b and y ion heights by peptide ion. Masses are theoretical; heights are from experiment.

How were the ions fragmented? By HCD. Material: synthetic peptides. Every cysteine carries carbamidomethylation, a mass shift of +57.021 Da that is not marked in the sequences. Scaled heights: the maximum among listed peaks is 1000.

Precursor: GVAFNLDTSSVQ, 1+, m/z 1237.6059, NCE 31
mass=147.076;height=210 y1
mass=157.097;height=200 b2
mass=228.134;height=1000 b3
mass=375.203;height=190 b4
mass=489.246;height=300 b5
mass=602.330;height=290 b6
mass=717.357;height=220 b7
mass=818.404;height=310 b8

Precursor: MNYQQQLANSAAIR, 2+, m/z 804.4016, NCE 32
mass=175.119;height=320 y1
mass=246.091;height=1000 b2
mass=288.203;height=110 y2
mass=359.240;height=180 y3
mass=409.154;height=410 b3
mass=430.277;height=140 y4
mass=517.309;height=250 y5
mass=537.213;height=100 b4
mass=631.352;height=490 y6
mass=665.271;height=70 b5
mass=702.389;height=990 y7
mass=793.330;height=40 b6
mass=815.473;height=800 y8
mass=906.414;height=20 b7
mass=943.532;height=740 y9
mass=1071.591;height=830 y10
mass=1199.649;height=320 y11
mass=1362.712;height=120 y12
mass=1476.755;height=20 y13

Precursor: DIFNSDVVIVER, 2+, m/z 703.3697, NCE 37
mass=175.119;height=760 y1
mass=229.118;height=830 b2
mass=304.162;height=280 y2
mass=376.187;height=100 b3
mass=403.230;height=510 y3
mass=490.230;height=30 b4
mass=516.314;height=770 y4
mass=577.262;height=30 b5
mass=615.382;height=1000 y5
mass=692.289;height=20 b6
mass=714.451;height=970 y6
mass=791.357;height=10 b7
mass=829.478;height=530 y7
mass=916.510;height=920 y8
mass=1030.553;height=820 y9
mass=1177.621;height=530 y10

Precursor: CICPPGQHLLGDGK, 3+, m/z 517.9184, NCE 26
mass=147.113;height=40 y1
mass=204.134;height=220 y2
mass=274.122;height=290 b2
mass=370.208;height=40 y7++
mass=376.183;height=40 y4
mass=434.153;height=180 b3
mass=489.267;height=90 y5
mass=511.275;height=280 y10++
mass=559.801;height=1000 y11++
mass=602.351;height=50 y6
mass=639.817;height=700 y12++
mass=674.810;height=20 b12++
mass=696.359;height=40 y13++
mass=739.410;height=40 y7
mass=924.490;height=20 y9
mass=1021.543;height=150 y10
mass=1118.595;height=20 y11

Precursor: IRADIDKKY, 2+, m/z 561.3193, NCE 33
mass=182.081;height=30 y1
mass=270.192;height=30 b2
mass=310.176;height=350 y2
mass=341.230;height=10 b3
mass=438.271;height=200 y3
mass=456.257;height=240 b4
mass=470.782;height=790 b8++
mass=553.298;height=50 y4
mass=569.341;height=100 b5
mass=666.382;height=30 y5
mass=684.367;height=1000 b6
mass=812.462;height=1000 b7
mass=852.446;height=20 y7
mass=940.557;height=20 b8